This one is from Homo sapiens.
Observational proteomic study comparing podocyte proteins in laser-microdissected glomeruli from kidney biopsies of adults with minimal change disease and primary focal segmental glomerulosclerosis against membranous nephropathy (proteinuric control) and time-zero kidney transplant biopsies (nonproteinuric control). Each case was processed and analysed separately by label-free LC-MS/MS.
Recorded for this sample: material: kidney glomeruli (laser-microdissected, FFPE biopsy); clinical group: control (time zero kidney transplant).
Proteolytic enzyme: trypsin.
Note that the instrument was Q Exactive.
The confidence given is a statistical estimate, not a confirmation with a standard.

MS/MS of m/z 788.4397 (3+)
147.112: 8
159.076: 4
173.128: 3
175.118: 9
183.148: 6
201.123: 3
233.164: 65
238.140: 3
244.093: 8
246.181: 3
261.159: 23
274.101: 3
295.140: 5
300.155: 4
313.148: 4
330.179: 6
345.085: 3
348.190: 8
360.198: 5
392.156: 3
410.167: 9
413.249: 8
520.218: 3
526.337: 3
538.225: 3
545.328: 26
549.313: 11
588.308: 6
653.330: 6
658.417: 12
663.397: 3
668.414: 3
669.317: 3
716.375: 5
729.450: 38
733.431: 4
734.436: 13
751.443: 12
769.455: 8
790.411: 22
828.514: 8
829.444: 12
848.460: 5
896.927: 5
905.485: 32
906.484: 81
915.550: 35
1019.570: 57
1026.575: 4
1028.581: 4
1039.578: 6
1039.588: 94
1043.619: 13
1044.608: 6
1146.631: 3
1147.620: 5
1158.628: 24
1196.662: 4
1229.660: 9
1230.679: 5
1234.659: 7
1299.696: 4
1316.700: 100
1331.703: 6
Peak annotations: y1 at 175.118; y3 at 360.198; b3 at 413.249; b4 at 526.337; y5 at 588.308; b6 at 668.414; y6 at 716.375; b7-H2O at 751.443; b7 at 769.455; y7 at 829.444; y15++ at 848.460; y9 at 1039.588; b11 at 1196.662
Matches:
  [+57.0215]-NKIIAATIENAQPILQIDNAR (confidence 65%)
  NK[+57.0215]IIAATIENAQPILQIDNAR (confidence 10%)
Localization is not certain.
Neutral mass: 2362.297 Da